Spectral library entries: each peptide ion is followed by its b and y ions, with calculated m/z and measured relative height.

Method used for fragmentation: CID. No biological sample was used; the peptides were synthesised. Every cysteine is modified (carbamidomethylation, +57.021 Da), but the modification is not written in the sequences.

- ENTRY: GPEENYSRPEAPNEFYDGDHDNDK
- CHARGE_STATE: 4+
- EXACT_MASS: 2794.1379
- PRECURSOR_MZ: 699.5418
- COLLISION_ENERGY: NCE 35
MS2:
284.124,4 [b3]
314.638,2 [y5^2]
376.183,3 [y3]
400.662,9 [y7^2]
413.167,4 [b4]
458.176,8 [y8^2]
467.207,7 [b8^2]
491.210,3 [y4]
522.543,10 [y13^3]
527.210,2 [b5]
539.707,5 [y9^2]
580.254,2 [b10^2]
613.241,10 [y10^2]
615.773,7 [b11^2]
621.587,10 [y16^3]
628.269,4 [y5]
664.299,1 [b12^2]
673.621,19 [y17^3]
677.763,2 [y11^2]
690.273,3 [b6]
702.631,3 [y18^3]
721.321,3 [b13^2]
743.295,2 [y6]
756.986,59 [y19^3]
768.986,3 [b20^3]
777.305,3 [b7]
783.311,21 [y13^2]
785.842,9 [b14^2]
795.000,86 [y20^3]
800.317,8 [y7]
818.829,9 [y14^2]
838.014,100 [y21^3]
845.342,6 [b22^3]
859.376,8 [b15^2]
881.029,96 [y22^3]
883.350,8 [y15^2]
915.344,12 [y8]
931.877,40 [y16^2]
933.406,14 [b8]
998.421,5 [b17^2]
1053.443,2 [y18^2]
1078.407,9 [y9]
1159.501,1 [b10]
1191.997,1 [y20^2]
1225.476,2 [y10]
1230.539,3 [b11]
//

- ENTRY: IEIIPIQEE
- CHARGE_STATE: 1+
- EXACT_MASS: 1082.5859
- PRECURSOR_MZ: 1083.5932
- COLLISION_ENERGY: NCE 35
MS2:
405.162,2 [y3]
469.302,2 [b4]
566.355,4 [b5]
615.298,100 [y5]
679.439,6 [b6]
728.383,11 [y6]
807.497,10 [b7]
841.467,5 [y7]
936.540,22 [b8]
//

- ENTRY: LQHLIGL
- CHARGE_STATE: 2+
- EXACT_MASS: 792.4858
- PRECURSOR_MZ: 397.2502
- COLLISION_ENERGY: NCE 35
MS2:
132.102,14 [y1]
189.123,57 [y2]
242.150,2 [b2]
302.207,10 [y3]
303.192,3 [b5^2]
331.703,5 [b6^2]
340.708,2 [y6^2]
379.209,12 [b3]
415.292,4 [y4]
492.293,20 [b4]
552.350,7 [y5]
605.377,100 [b5]
662.398,30 [b6]
680.409,6 [y6]
//

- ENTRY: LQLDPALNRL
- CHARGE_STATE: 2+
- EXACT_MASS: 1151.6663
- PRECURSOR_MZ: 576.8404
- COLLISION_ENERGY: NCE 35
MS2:
242.150,20 [b2]
288.203,3 [y2]
342.214,11 [y6^2]
355.234,17 [b3]
399.727,2 [y7^2]
402.246,10 [y3]
456.269,6 [y8^2]
470.261,42 [b4]
511.293,69 [b9^2]
515.330,4 [y4]
520.298,12 [y9^2]
567.314,12 [b5]
586.367,3 [y5]
638.351,4 [b6]
683.420,100 [y6]
751.435,8 [b7]
798.447,65 [y7]
865.478,3 [b8]
911.531,16 [y8]
1021.579,4 [b9]
1039.589,1 [y9]
//

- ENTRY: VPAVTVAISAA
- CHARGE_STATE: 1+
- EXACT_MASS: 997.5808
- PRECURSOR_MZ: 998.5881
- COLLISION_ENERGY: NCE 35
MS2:
367.234,7 [b4]
468.282,12 [b5]
531.314,1 [y6]
567.350,17 [b6]
632.361,2 [y7]
638.387,31 [b7]
731.430,2 [y8]
751.471,100 [b8]
802.467,5 [y9]
838.503,17 [b9]
899.520,2 [y10]
909.540,86 [b10]
//

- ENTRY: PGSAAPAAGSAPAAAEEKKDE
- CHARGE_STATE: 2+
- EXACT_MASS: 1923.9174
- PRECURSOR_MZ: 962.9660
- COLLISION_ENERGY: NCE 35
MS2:
313.151,4 [b4]
384.188,16 [b5]
391.182,10 [y3]
481.241,3 [b6]
519.277,15 [y4]
552.278,7 [b7]
623.315,11 [b8]
648.320,10 [y5]
651.812,2 [y13^2]
680.336,3 [b9]
687.331,4 [y14^2]
722.849,3 [y15^2]
767.368,6 [b10]
771.376,43 [y16^2]
777.362,10 [y6]
806.894,23 [y17^2]
831.926,33 [b19^2]
838.405,21 [b11]
842.413,7 [y18^2]
848.400,19 [y7]
885.929,14 [y19^2]
889.439,96 [b20^2]
914.440,9 [y20^2]
919.437,21 [y8]
935.458,2 [b12]
990.474,4 [y9]
1006.495,6 [b13]
1077.532,6 [b14]
1087.527,65 [y10]
1148.569,7 [b15]
1158.564,16 [y11]
1245.596,10 [y12]
1277.612,11 [b16]
1302.617,42 [y13]
1373.654,22 [y14]
1406.655,13 [b17]
1444.691,6 [y15]
1534.750,12 [b18]
1541.744,100 [y16]
1612.781,8 [y17]
//

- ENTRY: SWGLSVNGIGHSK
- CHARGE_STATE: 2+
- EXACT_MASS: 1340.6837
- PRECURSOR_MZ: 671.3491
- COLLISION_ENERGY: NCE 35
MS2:
234.145,5 [y2]
274.119,18 [b2]
331.140,28 [b3]
356.690,2 [y7^2]
371.204,4 [y3]
428.225,25 [y4]
444.224,10 [b4]
449.741,7 [y9^2]
506.283,5 [y10^2]
531.256,4 [b5]
534.793,57 [y11^2]
541.309,7 [y5]
554.780,1 [b11^2]
598.331,25 [y6]
627.833,13 [y12^2]
630.325,6 [b6]
712.374,50 [y7]
744.367,4 [b7]
801.389,2 [b8]
811.442,33 [y8]
898.474,100 [y9]
914.473,4 [b9]
971.495,1 [b10]
1011.558,12 [y10]
1068.580,61 [y11]
1108.553,13 [b11]
1195.585,6 [b12]
//

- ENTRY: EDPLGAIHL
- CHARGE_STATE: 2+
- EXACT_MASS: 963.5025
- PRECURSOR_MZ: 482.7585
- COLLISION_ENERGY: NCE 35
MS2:
227.145,7 [y4^2]
245.077,8 [b2]
269.161,17 [y2]
342.130,5 [b3]
360.724,100 [y7^2]
382.245,68 [y3]
417.211,15 [b8^2]
418.237,15 [y8^2]
453.282,15 [y4]
455.214,10 [b4]
510.303,53 [y5]
512.235,2 [b5]
583.272,2 [b6]
623.388,7 [y6]
696.356,4 [b7]
720.440,22 [y7]
833.415,4 [b8]
//

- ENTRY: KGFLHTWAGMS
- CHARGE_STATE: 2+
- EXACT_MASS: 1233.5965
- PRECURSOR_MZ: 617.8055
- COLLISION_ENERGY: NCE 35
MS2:
237.090,3 [y2]
365.149,3 [y4]
435.735,1 [b7^2]
446.276,7 [b4]
471.253,8 [b8^2]
499.764,27 [b9^2]
551.228,14 [y5]
565.284,100 [b10^2]
583.335,12 [b5]
652.276,4 [y6]
684.383,6 [b6]
789.335,7 [y7]
870.462,12 [b7]
902.419,1 [y8]
941.499,13 [b8]
998.521,11 [b9]
1106.509,6 [y10]
1129.561,1 [b10]
//

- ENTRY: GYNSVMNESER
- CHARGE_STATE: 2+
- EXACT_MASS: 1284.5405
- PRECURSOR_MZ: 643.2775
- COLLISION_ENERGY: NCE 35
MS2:
221.092,2 [b2]
304.162,3 [y2]
335.135,2 [b3]
391.194,11 [y3]
422.167,6 [b4]
476.214,3 [y8^2]
520.236,9 [y4]
521.235,25 [b5]
533.235,16 [y9^2]
614.767,3 [y10^2]
634.279,100 [y5]
652.276,2 [b6]
765.320,91 [y6]
766.319,21 [b7]
864.388,13 [y7]
895.361,3 [b8]
951.420,14 [y8]
982.393,2 [b9]
1065.463,5 [y9]
1111.436,3 [b10]
//